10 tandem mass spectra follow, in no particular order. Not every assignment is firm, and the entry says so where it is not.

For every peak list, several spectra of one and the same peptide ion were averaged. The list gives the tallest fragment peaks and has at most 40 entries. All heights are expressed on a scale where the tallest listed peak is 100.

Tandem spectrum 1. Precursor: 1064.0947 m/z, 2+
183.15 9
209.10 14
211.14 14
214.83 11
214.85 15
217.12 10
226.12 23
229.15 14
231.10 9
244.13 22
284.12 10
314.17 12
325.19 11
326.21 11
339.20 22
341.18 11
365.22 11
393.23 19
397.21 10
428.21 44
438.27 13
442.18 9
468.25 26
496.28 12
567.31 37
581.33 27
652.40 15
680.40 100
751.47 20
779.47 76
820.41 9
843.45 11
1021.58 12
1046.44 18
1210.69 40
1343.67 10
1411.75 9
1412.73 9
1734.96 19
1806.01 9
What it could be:
  HAIAPLLFGADHLVLQQQR 90%
Calculated monoisotopic mass: 2126.1749 Da
Residues the ladder does not order: H1-A2, P5-L7, F8-D11, H12-R19
Peak annotations:
- 209.10: b2
- 393.23: b4
- 1021.58: y8
- 1411.75: y12
- 1412.73: y12 13C
- 1734.96: y15
- 1806.01: y16

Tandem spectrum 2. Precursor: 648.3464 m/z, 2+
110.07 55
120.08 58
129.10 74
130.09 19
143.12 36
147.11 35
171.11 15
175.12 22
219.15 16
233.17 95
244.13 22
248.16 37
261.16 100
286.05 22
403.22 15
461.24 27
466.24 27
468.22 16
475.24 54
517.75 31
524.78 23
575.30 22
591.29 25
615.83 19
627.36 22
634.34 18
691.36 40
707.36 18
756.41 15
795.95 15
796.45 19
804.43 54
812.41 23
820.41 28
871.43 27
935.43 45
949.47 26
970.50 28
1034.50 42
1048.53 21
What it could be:
  GWRPDLSHVTK 90%
Calculated monoisotopic mass: 1294.6782 Da
Taxon: Escherichia coli
Residues the ladder does not order: G1-S7
Peak annotations:
- 110.07: immonium H
- 129.10: y1-H2O
- 130.09: y1-NH3
- 147.11: y1
- 248.16: y2
- 466.24: b8-H2O++
- 475.24: b8++
- 524.78: b9++
- 575.30: b10++
- 707.36: b6-H2O
- 812.41: b7
- 949.47: b8
- 1048.53: b9

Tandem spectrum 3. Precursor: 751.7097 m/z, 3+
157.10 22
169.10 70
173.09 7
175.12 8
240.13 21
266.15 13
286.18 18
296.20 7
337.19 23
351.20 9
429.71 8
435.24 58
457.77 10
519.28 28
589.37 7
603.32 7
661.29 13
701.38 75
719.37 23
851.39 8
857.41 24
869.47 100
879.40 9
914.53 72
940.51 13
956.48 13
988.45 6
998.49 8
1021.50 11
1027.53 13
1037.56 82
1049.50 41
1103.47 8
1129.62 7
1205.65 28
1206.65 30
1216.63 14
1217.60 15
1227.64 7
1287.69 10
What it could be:
  GVTGGQGDFFASSQPLDTNVKK 90%
Calculated monoisotopic mass: 2252.1073 Da
Taxon: Escherichia coli
Residues the ladder does not order: G1-V2, G4-F10, A11-S12, S13-Q14, P15-D17, T18-K22
Peak annotations:
- 157.10: b2
- 240.13: b3-H2O
- 457.77: y8++
- 589.37: y5
- 914.53: y8
- 998.49: y19++
- 1129.62: y10
- 1287.69: y12

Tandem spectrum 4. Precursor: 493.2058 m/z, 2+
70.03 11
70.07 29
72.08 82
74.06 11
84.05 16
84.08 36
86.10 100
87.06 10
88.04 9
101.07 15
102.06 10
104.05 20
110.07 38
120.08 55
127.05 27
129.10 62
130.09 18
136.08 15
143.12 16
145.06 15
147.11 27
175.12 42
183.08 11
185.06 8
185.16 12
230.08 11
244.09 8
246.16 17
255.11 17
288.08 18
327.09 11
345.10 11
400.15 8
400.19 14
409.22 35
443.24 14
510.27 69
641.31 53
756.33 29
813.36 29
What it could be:
  GN(deam)GDMTYAR 99%
Calculated monoisotopic mass: 984.3971 Da
Taxon: Escherichia coli
Residues the ladder does not order: G1-N2
Peak annotations:
- 74.06: immonium T
- 88.04: immonium D
- 104.05: immonium M
- 136.08: immonium Y
- 145.06: a2
- 175.12: y1
- 230.08: b3
- 246.16: y2
- 288.08: internal N(deam)GD
- 327.09: b4-H2O
- 345.10: b4
- 409.22: y3
- 510.27: y4
- 641.31: y5
- 756.33: y6
- 813.36: y7

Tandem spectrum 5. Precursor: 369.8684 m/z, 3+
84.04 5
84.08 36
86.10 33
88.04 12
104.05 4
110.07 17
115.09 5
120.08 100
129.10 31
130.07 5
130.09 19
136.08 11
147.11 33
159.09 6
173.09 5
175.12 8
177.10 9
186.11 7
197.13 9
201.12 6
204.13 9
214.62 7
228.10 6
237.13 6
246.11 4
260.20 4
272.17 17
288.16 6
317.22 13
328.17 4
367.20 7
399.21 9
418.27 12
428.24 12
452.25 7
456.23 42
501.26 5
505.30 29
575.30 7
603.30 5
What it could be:
  GRGGAGFSTGLK 99%
Calculated monoisotopic mass: 1106.5833 Da
Taxon: Escherichia coli
Residues the ladder does not order: G1-G4
Peak annotations:
- 84.08: immonium K-NH3
- 86.10: immonium L/I
- 120.08: immonium F
- 129.10: y1-H2O
- 130.09: y1-NH3
- 147.11: y1
- 201.12: y4-NH3++
- 228.10: internal STG-H2O
- 246.11: internal STG
- 260.20: y2
- 317.22: y3
- 328.17: b4
- 399.21: b5
- 418.27: y4
- 428.24: a6
- 456.23: b6
- 505.30: y5
- 575.30: a7
- 603.30: b7

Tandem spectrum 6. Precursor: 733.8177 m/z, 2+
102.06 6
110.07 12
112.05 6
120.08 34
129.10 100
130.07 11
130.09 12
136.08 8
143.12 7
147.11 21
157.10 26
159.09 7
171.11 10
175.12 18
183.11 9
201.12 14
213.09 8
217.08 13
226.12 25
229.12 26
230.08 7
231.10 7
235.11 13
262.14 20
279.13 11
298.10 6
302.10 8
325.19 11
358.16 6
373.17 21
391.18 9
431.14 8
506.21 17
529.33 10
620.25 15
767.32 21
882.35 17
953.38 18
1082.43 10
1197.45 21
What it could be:
  GVIDEADFNDEDK 99%
Calculated monoisotopic mass: 1465.6209 Da
Residues the ladder does not order: G1-V2
Peak annotations:
- 102.06: immonium E
- 120.08: immonium F
- 129.10: a2
- 130.09: y1-NH3
- 147.11: y1
- 157.10: b2
- 201.12: internal ID-CO
- 229.12: internal ID
- 230.08: internal ND
- 262.14: y2
- 358.16: internal IDE
- 373.17: y3-H2O
- 391.18: y3
- 431.14: internal DEAD
- 506.21: y4
- 620.25: y5
- 767.32: y6
- 882.35: y7
- 953.38: y8
- 1082.43: y9
- 1197.45: y10

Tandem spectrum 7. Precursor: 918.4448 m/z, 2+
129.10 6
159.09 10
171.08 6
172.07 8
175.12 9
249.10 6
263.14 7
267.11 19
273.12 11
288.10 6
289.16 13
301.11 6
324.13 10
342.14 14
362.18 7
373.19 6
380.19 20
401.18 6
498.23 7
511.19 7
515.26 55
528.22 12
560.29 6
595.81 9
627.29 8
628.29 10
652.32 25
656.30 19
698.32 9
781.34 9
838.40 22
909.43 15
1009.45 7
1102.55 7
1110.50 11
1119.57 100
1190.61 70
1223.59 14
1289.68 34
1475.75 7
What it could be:
  GN(deam)TSWVAPLAWHPENR 99%
Calculated monoisotopic mass: 1834.8751 Da
Taxon: Escherichia coli
Residues the ladder does not order: G1-S4, P8-L9, P13-E14
Peak annotations:
- 159.09: immonium W
- 175.12: y1
- 289.16: y2
- 373.19: internal SWV
- 401.18: y3-NH3
- 498.23: y4-NH3
- 515.26: y4
- 560.29: y9++
- 595.81: y10++
- 652.32: y5
- 838.40: y6
- 909.43: y7
- 1102.55: y9-NH3
- 1119.57: y9
- 1190.61: y10
- 1289.68: y11
- 1475.75: y12

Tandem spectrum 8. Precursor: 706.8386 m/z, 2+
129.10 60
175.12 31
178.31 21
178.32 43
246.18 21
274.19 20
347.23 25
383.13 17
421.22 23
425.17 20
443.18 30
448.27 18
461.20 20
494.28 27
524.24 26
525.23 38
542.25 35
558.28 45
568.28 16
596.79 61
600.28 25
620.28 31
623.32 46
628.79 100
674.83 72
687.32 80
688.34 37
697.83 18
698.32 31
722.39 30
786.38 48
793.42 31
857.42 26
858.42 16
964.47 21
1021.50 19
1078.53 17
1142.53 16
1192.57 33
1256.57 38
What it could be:
  GVGGGGGNAVEHM(ox)VR 99%
Calculated monoisotopic mass: 1411.6626 Da
Taxon: Escherichia coli
Residues the ladder does not order: G1-V2, G5-N8
Peak annotations:
- 129.10: a2
- 175.12: y1
- 274.19: y2
- 421.22: y3
- 494.28: y4-CH4SO
- 558.28: y4
- 568.28: y12-CH4SO++
- 596.79: y13-CH4SO++
- 600.28: y12++
- 620.28: y13-NH3++
- 623.32: y5-CH4SO
- 628.79: y13++
- 674.83: parent-CH4SO++
- 687.32: y5
- 697.83: parent-H2O++
- 698.32: parent-NH3++
- 722.39: y6-CH4SO
- 786.38: y6
- 793.42: y7-CH4SO
- 857.42: y7
- 858.42: y7 13C
- 1021.50: y10-CH4SO
- 1078.53: y11-CH4SO
- 1142.53: y11
- 1192.57: y13-CH4SO
- 1256.57: y13

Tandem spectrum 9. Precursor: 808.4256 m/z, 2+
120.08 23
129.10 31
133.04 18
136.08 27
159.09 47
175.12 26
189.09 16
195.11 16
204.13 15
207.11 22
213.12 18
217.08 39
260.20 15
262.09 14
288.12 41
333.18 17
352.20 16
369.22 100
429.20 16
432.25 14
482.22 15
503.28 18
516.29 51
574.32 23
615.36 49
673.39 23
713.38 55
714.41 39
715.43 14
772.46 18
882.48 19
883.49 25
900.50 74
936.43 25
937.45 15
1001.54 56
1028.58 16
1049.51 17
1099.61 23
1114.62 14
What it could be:
  GVDALTHAIEGYITR 60%
  VTEDGRILTDRGQR 15%
More than one peptide fits the precursor and some of the fragments.
Peak annotations, taking the likeliest candidate:
- 129.10: a2
- 136.08: immonium Y
- 175.12: y1

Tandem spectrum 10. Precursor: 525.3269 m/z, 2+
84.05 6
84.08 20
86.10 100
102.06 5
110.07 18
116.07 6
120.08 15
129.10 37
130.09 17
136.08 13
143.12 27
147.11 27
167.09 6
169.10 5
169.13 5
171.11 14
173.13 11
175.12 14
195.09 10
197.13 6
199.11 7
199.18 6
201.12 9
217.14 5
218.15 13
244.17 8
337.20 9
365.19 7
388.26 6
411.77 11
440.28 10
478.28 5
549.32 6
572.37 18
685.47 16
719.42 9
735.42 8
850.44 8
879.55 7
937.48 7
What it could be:
  GLGHLALGLAK 99%
Calculated monoisotopic mass: 1048.6393 Da
Taxon: Escherichia coli
Residues the ladder does not order: G1-L2
Peak annotations:
- 84.08: immonium K-NH3
- 86.10: immonium L/I
- 110.07: immonium H
- 129.10: y1-H2O
- 130.09: y1-NH3
- 143.12: a2
- 147.11: y1
- 167.09: internal GH-CO
- 171.11: b2
- 195.09: internal GH
- 201.12: y2-NH3
- 218.15: y2
- 337.20: a4
- 365.19: b4
- 388.26: y4
- 411.77: y8++
- 440.28: y9++
- 478.28: b5
- 549.32: b6
- 685.47: y7
- 719.42: b8
- 879.55: y9

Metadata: Taxon: Escherichia coli. Tandem mass spectra were obtained by HCD.